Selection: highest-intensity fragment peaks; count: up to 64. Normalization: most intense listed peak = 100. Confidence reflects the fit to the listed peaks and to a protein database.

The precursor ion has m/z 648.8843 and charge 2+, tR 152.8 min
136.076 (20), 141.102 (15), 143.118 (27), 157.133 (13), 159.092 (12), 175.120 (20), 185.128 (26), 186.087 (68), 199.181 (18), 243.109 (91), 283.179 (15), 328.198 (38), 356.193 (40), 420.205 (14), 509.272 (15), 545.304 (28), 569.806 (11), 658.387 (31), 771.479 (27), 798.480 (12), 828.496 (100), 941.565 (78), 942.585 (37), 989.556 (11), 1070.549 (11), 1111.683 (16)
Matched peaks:
175.120	y1 +R
545.304	y5
658.387	y6 +L
771.479	y7 +I
828.496	y8 +G
1111.683	y11 +GIL
186.087	b2 +[Carbamidomethyl]-AG
243.109	b3 +G
356.193	b4 +I
328.198	a4
157.133	int LA-CO
185.128	int LA
Best hit: [Carbamidomethyl]-AGGILGILGELAR (0.70)

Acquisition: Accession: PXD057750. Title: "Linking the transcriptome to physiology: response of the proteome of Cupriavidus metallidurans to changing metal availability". Organism(s): Cupriavidus metallidurans CH34. Sample details: medium: Tris-buffered mineral salt medium with sodium gluconate. Proteolysis was carried out with trypsin. Acquisition details: instrument Orbitrap Exploris 480, fragmentation HCD.